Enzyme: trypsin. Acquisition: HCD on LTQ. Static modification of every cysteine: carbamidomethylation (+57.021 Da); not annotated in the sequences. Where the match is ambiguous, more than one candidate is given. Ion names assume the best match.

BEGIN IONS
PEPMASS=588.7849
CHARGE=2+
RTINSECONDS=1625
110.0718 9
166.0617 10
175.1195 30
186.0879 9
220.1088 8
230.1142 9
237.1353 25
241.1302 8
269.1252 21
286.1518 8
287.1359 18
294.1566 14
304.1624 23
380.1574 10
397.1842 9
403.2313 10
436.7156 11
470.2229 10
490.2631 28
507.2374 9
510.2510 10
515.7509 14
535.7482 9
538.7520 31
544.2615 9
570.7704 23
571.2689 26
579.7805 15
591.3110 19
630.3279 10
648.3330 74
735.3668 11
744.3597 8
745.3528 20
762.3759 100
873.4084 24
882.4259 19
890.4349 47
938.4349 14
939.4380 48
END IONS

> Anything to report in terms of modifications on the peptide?
None to report.

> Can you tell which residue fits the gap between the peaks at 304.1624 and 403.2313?
The gap equals 99.0689 and corresponds to valine (V), which has a residue mass of 99.0684.

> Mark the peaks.
- 175.1195: y1
- 186.0879: b3
- 230.1142: TQ internal
- 269.1252: b4-H2O
- 286.1518: y2-H2O
- 287.1359: b4
- 304.1624: y2
- 397.1842: b5-H2O
- 403.2313: y3
- 436.7156: y8-H2O 2+
- 490.2631: y4
- 515.7509: y10-H2O 2+
- 544.2615: y11-H2O 2+
- 579.7805: p-H2O 2+
- 591.3110: y5
- 630.3279: y6-H2O
- 648.3330: y6
- 744.3597: y7-H2O
- 745.3528: y7-NH3
- 762.3759: y7
- 873.4084: b10
- 890.4349: y8

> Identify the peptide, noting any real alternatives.
AGGTQNGTSVER
Assignment confidence: very strong, 99%